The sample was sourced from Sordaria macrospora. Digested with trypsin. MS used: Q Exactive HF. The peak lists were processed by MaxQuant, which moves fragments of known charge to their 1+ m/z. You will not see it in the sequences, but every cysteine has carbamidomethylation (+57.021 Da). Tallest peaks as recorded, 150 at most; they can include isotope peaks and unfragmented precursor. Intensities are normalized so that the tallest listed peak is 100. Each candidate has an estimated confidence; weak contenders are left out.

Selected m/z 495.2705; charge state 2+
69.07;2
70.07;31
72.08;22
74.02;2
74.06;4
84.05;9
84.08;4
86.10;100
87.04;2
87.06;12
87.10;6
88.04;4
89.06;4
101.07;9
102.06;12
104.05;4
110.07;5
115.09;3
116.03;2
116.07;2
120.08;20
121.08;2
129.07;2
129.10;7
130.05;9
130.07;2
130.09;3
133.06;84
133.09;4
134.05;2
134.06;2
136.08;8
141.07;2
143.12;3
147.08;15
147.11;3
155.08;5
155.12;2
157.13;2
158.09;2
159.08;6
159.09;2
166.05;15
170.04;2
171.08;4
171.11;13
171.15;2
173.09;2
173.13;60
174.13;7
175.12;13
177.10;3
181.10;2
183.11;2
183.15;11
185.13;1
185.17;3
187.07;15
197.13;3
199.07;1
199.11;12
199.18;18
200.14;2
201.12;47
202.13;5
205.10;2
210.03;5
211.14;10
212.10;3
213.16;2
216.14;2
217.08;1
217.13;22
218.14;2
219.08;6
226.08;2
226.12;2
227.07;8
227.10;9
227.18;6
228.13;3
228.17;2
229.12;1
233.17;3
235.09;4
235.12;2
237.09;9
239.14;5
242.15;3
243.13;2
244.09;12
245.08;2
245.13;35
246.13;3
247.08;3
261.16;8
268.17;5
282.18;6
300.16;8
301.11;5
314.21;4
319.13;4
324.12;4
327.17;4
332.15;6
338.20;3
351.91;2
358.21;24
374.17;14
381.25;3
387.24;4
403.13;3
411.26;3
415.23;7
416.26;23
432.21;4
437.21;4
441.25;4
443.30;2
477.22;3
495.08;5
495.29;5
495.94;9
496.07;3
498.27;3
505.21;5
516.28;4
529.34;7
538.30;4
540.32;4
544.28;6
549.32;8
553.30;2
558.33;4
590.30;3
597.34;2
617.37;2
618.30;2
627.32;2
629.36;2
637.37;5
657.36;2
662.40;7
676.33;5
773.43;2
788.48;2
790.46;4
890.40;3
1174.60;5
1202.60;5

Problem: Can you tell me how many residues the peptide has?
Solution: 9 residues long.

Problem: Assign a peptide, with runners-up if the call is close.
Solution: TVLPFLGEN (near certain)

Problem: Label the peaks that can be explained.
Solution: 86.10 imm L/I | 133.06 y1 | 173.13 a2 | 201.12 b2 | 245.13 int. PF | 70.07 imm P | 358.21 int. LPF | 72.08 imm V | 217.13 int. PF-CO | 120.08 imm F | 187.07 int. GE | 171.11 int. LG | 244.09 y2-H2O | 87.06 imm N | 102.06 imm E | 183.15 int. LP-CO | 211.14 int. LP | 84.05 imm E-H2O | 300.16 int. LGE | 174.13 a2 13C | 415.23 int. PFLG | 544.28 int. PFLGE | 159.08 int. GE-CO | 87.10 imm L/I 13C | 301.11 y3-H2O | 676.33 y6 | 202.13 b2 13C | 314.21 b3 | 540.32 b5-H2O | 432.21 y4 | 319.13 y3 | 558.33 b5 | 74.06 a1 | 246.13 int. PF 13C | 185.17 int. VL-CO | 143.12 int. LG-CO | 411.26 b4 | 116.03 y1-NH3 | 183.11 b2-H2O | 121.08 imm F 13C | 245.08 y2-NH3 | 213.16 int. VL | 134.06 y1 13C | 218.14 int. PF-CO 13C

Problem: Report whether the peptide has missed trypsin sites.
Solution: No missed cleavages.

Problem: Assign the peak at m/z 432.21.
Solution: It is y4 at m/z 432.21: the last 4 residues (LGEN), charge 1+.

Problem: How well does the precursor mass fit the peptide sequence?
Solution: The error is +3.5 ppm relative to the theoretical m/z of 495.2687.

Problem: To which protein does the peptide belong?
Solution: AB hydrolase-1 domain-containing protein (SMACR_04114, A0A8S8ZHP4), residues 287 to 295.